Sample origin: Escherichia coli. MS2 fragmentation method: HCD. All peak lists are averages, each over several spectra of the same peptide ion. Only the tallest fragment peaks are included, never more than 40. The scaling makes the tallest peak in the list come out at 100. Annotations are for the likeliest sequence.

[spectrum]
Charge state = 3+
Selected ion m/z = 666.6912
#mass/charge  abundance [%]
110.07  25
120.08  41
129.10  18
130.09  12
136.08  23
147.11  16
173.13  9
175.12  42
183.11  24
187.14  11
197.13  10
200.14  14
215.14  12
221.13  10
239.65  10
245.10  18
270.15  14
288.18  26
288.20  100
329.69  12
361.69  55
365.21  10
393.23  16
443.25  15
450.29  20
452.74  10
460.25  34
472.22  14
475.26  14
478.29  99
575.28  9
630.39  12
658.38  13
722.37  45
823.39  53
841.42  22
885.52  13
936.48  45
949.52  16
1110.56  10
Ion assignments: 175.12 y1 +R, 288.20 y2 +I, 460.25 y4 +GD, 575.28 y5 +D, 823.39 y7 +TF, 936.48 y8 +L, 365.21 b3 +RHA, 478.29 b4 +L, 239.65 b4²⁺, 288.18 b5²⁺ +P, 361.69 b6²⁺ +M[Oxidation], 949.52 b8 +IN, 475.26 b8²⁺, 658.38 b6-CH4SO, 885.52 b8-CH4SO, 450.29 a4, 187.14 int LT-CO, 197.13 int LT-H2O, 215.14 int LT, 245.10 int PM[Oxidation], 472.22 int PM[Oxidation]IN, 110.07 imm. H, 120.08 imm. F
What it could be:
- RHALPM[Oxidation]INILTFDGDIR, probability 0.99
Calculated mass: 1997.0517 Da
Bond coverage: 11 of 16
Species: Escherichia coli
Stretches of unproven order: R1-A3, I7-N8, T11-F12, G14-D15